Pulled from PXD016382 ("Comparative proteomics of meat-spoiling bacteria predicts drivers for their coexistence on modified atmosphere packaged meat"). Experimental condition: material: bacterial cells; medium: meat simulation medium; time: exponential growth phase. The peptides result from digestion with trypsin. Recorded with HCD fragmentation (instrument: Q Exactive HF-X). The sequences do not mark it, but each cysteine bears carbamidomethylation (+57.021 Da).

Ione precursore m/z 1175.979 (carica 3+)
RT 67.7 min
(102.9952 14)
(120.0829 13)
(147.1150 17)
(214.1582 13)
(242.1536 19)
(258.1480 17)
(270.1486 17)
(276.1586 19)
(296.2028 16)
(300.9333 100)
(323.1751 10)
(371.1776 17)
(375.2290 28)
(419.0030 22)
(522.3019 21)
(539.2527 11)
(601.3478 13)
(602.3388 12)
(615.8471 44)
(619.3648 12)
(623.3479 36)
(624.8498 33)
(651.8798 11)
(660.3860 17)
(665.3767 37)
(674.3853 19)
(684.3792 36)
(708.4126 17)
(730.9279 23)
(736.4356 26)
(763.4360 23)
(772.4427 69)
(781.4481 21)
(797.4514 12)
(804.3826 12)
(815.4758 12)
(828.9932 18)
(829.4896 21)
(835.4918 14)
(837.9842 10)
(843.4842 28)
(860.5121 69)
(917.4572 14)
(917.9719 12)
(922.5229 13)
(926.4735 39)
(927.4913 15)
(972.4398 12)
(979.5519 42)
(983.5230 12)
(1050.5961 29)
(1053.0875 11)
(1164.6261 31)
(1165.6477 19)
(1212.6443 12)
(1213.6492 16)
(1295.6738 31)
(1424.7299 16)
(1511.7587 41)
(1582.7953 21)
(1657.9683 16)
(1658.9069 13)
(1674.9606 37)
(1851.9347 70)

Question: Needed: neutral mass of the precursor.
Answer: Mass (neutral) 3524.915 Da, computed as (m/z − 1.00728) × 3.

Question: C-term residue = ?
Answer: K, lysine.

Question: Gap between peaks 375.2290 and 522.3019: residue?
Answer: Observed 147.0729, residue mass 147.0684, matched to phenylalanine (F).

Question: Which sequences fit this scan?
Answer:
* QLPIHSALPFGSVLTLPATASEMNAGSVITFVEK (confidence 0.99)

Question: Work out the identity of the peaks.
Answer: 120.0829 is imm F; 147.1150 is y1; 214.1582 is a2; 242.1536 is b2; 258.1480 is y2-H2O; 270.1486 is internal PAT; 276.1586 is y2; 375.2290 is y3; 522.3019 is y4; 615.8471 is b12-H2O 2+; 619.3648 is internal PIHSAL; 623.3479 is y5; 624.8498 is b12 2+; 665.3767 is b13-H2O 2+; 674.3853 is b13 2+; 730.9279 is b14 2+; 736.4356 is y6; 772.4427 is b15-H2O 2+; 781.4481 is b15 2+; 828.9932 is b16-H2O 2+; 829.4896 is b16-NH3 2+; 835.4918 is y7; 837.9842 is b16 2+; 843.4842 is b8-NH3; 860.5121 is b8; 917.4572 is y18-H2O 2+; 917.9719 is y18-NH3 2+; 922.5229 is y8; 926.4735 is y18 2+; 979.5519 is y9; 1050.5961 is y10; 1164.6261 is y11; 1295.6738 is y12; 1424.7299 is y13; 1511.7587 is y14; 1582.7953 is y15; 1657.9683 is b16-NH3; 1674.9606 is b16; 1851.9347 is y18

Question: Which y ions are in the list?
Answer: y1, y2, y3, y4, y5, y6, y7, y8, y9, y10, y11, y12, y13, y14, y15 and y18.